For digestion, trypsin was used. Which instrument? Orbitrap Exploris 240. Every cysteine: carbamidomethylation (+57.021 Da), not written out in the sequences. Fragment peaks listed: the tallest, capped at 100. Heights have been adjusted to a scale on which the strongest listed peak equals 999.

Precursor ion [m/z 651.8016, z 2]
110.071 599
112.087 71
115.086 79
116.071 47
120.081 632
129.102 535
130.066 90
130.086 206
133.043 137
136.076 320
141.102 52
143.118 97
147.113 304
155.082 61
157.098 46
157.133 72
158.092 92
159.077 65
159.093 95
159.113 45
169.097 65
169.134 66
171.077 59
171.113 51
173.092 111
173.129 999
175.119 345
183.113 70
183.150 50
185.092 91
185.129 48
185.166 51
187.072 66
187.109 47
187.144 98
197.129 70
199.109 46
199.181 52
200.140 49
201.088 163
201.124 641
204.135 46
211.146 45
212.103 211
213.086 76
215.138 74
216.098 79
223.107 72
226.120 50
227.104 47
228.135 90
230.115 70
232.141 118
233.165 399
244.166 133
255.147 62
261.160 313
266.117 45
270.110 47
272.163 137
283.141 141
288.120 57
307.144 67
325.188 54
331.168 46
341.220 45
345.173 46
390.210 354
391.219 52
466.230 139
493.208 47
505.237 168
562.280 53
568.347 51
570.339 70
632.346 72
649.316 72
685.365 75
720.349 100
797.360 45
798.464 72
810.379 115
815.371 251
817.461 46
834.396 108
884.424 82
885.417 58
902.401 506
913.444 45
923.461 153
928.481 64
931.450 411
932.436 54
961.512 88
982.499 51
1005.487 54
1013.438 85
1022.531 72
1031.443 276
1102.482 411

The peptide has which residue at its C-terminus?
R = arginine.

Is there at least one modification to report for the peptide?
No, none to report.

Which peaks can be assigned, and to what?
imm. R-NH3 at 112.087, imm. F at 120.081, imm. Y at 136.076, internal-LA-CO at 157.133, y1-NH3 at 158.092, internal-SA at 159.077, internal-AE-CO at 173.092, a2 at 173.129, y1 at 175.119, b2-H2O at 183.113, internal-LA at 185.129, internal-AE at 201.088, b2 at 201.124, internal-SAG at 216.098, y2 at 232.141, a3 at 244.166, internal-AES-H2O at 270.110, b3 at 272.163, internal-AES at 288.120, y4 at 390.210, y5 at 505.237, y7-H2O at 797.360, y7 at 815.371, y8 at 902.401, y9-H2O at 1013.438, y9 at 1031.443, y10 at 1102.482

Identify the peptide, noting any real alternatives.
{"SLAESYFDSAGR": "very high, 99%"}

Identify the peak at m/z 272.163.
The annotation at m/z 272.163 is b3, which stands for the first 3 residues (SLA), charge 1+.